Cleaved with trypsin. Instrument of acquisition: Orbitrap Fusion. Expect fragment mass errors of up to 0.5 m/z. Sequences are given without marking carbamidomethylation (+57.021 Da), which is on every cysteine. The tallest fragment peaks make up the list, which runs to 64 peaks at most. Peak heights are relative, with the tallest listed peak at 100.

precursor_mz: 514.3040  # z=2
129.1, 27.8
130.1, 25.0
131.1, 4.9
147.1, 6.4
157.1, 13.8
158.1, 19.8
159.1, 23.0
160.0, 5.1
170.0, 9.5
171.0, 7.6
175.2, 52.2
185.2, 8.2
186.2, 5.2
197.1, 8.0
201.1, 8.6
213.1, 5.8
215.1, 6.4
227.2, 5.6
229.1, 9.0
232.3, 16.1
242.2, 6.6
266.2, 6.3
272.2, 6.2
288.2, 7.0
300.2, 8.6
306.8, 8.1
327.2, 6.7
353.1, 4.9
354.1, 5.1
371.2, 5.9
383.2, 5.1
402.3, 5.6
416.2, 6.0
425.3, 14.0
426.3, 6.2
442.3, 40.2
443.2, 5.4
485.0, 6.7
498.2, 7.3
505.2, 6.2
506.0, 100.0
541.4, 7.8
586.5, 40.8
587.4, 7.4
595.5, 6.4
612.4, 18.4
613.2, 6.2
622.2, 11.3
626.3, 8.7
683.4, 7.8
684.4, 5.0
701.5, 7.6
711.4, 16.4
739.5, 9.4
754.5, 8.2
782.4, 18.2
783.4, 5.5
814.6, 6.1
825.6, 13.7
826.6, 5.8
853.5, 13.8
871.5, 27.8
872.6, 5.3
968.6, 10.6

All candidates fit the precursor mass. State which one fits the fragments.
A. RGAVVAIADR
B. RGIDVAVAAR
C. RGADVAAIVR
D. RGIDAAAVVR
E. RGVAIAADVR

RGIDVAVAAR, listed as B. Per candidate, the matched b and y ions number 5 for A, 14 for B, 5 for C, 9 for D and 6 for E.

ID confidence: very strong, 99%
Fragment annotation:
| m/z | ion |
|---|---|
| 129.1 | a1 |
| 157.1 | y1-H2O |
| 158.1 | y1-NH3 |
| 175.2 | y1 |
| 197.1 | b2-NH3 |
| 229.1 | y2-NH3 |
| 300.2 | y3-NH3 |
| 306.8 | b6++ |
| 327.2 | b3 |
| 416.2 | y4 |
| 425.3 | b4-NH3 |
| 442.3 | b4 |
| 443.2 | b4 iso1 |
| 541.4 | b5 |
| 586.5 | y6 |
| 587.4 | y6 iso1 |
| 612.4 | b6 |
| 613.2 | b6 iso1 |
| 701.5 | y7 |
| 711.4 | b7 |
| 754.5 | a8 |
| 782.4 | b8 |
| 783.4 | b8 iso1 |
| 814.6 | y8 |
| 853.5 | b9 |
| 871.5 | y9 |
| 872.6 | y9 iso1 |